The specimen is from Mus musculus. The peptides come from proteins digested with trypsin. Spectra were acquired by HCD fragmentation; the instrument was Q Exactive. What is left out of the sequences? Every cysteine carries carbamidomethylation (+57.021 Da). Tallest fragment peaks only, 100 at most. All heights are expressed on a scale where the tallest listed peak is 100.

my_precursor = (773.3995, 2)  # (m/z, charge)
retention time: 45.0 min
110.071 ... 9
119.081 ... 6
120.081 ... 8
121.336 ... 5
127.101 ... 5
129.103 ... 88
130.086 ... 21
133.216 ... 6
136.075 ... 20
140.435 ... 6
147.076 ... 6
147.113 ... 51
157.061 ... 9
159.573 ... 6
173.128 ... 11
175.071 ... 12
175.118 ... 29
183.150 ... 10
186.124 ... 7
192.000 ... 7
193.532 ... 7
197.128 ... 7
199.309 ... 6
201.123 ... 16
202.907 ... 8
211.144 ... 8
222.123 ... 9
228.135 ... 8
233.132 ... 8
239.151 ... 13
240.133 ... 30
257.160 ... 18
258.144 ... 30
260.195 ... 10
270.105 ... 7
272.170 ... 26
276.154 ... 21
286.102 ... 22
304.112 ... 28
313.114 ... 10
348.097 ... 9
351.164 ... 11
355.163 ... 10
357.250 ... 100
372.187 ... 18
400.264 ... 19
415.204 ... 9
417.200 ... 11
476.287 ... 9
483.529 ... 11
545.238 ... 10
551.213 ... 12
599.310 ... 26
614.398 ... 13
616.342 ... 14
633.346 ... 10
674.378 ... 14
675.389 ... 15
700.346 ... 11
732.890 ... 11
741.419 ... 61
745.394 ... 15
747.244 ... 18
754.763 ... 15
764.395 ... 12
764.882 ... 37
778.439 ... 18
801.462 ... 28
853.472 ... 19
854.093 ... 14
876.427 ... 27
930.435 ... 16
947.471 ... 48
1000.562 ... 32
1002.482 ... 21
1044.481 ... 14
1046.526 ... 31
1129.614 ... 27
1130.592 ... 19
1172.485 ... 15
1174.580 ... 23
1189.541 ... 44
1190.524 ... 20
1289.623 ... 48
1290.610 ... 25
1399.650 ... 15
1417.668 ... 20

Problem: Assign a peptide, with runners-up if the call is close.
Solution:
1. KQDGAVAMEMQPLK (99%)

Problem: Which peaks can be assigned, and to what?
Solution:
- 129.103: y(1)-H2O
- 130.086: y(1)-NH3
- 147.113: y(1)
- 183.150: int PL-CO
- 211.144: int PL
- 228.135: int GAV
- 239.151: b(2)-H2O
- 240.133: b(2)-NH3
- 257.160: b(2)
- 260.195: y(2)
- 355.163: b(3)-NH3
- 357.250: y(3)
- 372.187: b(3)
- 599.310: b(6)
- 616.342: y(5)
- 700.346: b(13)++
- 745.394: y(6)
- 764.395: parent-H2O++
- 764.882: parent-NH3++
- 876.427: y(7)
- 930.435: b(9)
- 947.471: y(8)
- 1046.526: y(9)
- 1172.485: b(11)-NH3
- 1174.580: y(11)
- 1189.541: b(11)
- 1289.623: y(12)
- 1399.650: b(13)
- 1417.668: y(13)

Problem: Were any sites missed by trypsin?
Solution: The number of missed sites is 1: after K1.